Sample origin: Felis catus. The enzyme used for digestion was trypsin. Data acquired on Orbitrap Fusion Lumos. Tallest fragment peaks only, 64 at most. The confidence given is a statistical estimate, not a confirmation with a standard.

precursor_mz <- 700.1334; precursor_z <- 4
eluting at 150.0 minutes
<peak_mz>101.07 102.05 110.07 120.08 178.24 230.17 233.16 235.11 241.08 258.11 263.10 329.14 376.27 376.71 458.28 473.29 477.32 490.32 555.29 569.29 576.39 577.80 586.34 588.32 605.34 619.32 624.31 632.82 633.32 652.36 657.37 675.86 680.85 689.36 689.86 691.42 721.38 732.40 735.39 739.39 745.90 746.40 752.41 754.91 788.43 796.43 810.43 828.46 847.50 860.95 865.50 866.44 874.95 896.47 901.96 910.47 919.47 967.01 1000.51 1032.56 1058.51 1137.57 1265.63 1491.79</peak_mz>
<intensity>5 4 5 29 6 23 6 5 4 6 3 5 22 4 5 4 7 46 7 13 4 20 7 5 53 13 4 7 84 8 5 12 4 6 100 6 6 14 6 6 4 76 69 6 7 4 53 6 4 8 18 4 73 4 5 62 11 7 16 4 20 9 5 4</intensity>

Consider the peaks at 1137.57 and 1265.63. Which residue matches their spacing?
The residue matching the gap of 128.06 is glutamine (Q), residue mass 128.06.

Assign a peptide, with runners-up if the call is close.
(tmt)-IDQLEGDHQLIQEALIFDNK(tmt) 0.99

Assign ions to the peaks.
689.86 (b(10)++), 633.32 (b(9)++), 746.40 (b(11)++), 874.95 (b(13)++), 752.41 (y(4)+), 910.47 (b(14)++), 605.34 (y(3)+), 810.43 (b(12)++), 490.32 (y(2)+), 120.08 (immonium F), 230.17 (tag ion), 376.27 (y(1)+), 865.50 (y(5)+), 1000.51 (b(7)+), 569.29 (b(8)++), 1137.57 (b(8)+), 586.34 (b(3)+), 967.01 (b(15)++), 258.11 (internal QE), 828.46 (b(5)+), 735.39 (y(4)-NH3+), 901.96 (b(14)-NH3++), 458.28 (b(2)+), 110.07 (immonium H), 329.14 (internal QEA), 101.07 (immonium Q), 235.11 (internal FD-CO), 588.32 (y(3)-NH3+), 1265.63 (b(9)+), 1491.79 (b(11)+), 624.31 (b(9)-H2O++), 376.71 (y(4)++), 680.85 (b(10)-H2O++), 866.44 (b(13)-NH3++), 102.05 (immonium E), 473.29 (y(2)-NH3+), 263.10 (internal FD)

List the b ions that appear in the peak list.
b2, b3, b5, b7, b8, b9, b10, b11, b12, b13, b14 and b15.

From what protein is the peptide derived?
Actinin alpha 1 (ACTN1, A0ABI8ADT8), residues 694 to 713.

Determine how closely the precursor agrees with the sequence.
The error is -0.7 ppm, given a calculated m/z of 700.1339.